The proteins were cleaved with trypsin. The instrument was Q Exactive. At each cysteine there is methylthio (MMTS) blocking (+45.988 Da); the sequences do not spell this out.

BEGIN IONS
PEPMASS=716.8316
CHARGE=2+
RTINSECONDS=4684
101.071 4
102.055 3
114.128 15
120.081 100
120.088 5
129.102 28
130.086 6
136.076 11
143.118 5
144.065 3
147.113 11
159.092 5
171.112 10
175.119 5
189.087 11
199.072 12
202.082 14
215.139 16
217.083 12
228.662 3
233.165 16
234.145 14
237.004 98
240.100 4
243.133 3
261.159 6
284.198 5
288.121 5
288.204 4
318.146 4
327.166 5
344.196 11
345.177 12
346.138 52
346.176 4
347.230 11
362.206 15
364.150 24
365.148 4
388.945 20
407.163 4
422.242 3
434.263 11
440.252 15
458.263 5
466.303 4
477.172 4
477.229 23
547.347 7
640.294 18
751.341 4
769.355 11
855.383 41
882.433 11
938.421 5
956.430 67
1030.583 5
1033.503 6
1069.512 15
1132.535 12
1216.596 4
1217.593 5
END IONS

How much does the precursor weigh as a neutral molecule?
Neutral mass: 1431.649 Da; formula: (m/z − 1.00728) × 2.

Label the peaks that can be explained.
101.071: imm(Q), 120.081: imm(F), 129.102: y1-18, 130.086: y1-17, 136.076: imm(Y), 147.113: y1, 189.087: a2, 199.072: b2-18, 215.139: internal LT, 217.083: b2, 233.165: internal FL-28, 234.145: y2, 261.159: internal FL, 344.196: y3-18, 345.177: y3-17, 346.138: b3-18, 362.206: y3, 364.150: b3, 477.229: b4, 640.294: y5, 855.383: y7, 938.421: b8-18, 956.430: b8, 1069.512: y9, 1216.596: y10, 1217.593: y10 isotope

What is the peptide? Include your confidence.
N(deam)TFLTSQYDQSK, 98%